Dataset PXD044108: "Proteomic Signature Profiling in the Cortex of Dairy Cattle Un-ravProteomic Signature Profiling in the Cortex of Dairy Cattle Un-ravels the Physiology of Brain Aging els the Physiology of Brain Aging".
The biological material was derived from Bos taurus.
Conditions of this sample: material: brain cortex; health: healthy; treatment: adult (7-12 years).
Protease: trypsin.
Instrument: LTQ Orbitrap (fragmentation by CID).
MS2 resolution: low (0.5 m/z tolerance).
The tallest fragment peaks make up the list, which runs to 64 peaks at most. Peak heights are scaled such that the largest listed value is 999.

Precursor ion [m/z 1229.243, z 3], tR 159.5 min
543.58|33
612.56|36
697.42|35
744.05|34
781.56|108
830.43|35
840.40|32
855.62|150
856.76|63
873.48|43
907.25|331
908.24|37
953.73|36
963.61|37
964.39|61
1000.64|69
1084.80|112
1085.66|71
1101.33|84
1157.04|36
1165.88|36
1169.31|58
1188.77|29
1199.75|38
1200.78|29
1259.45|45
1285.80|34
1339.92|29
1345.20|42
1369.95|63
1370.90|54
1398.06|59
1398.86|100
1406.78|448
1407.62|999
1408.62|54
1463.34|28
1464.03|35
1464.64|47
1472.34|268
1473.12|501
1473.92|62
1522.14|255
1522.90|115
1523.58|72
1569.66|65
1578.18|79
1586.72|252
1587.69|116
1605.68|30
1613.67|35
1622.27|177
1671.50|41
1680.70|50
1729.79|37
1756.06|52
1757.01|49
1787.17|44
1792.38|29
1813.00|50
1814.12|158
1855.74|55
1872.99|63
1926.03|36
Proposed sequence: IGGTNAEVMPAQWEFQ[Deamidated]IGPC[Carbamidomethyl]EGIDMGDHLWVAR
ID confidence: 0.35
Peak assignments:
mz,ion
1407.62,y24^2
1473.12,y25^2
907.25,y16^2
1522.14,b28^2
1586.72,y27^2
1622.27,y28^2
855.62,b9-H2O
1084.80,y9
781.56,y6
1369.95,y12
856.76,b9-H2O isotope
1370.90,y12 isotope
1756.06,y15
1813.00,y16
1757.01,y15 isotope
1259.45,y21^2
1787.17,y32^2
873.48,b9
1671.50,b30^2
1199.75,y10
963.61,y17^2
1926.03,y17
1200.78,y10 isotope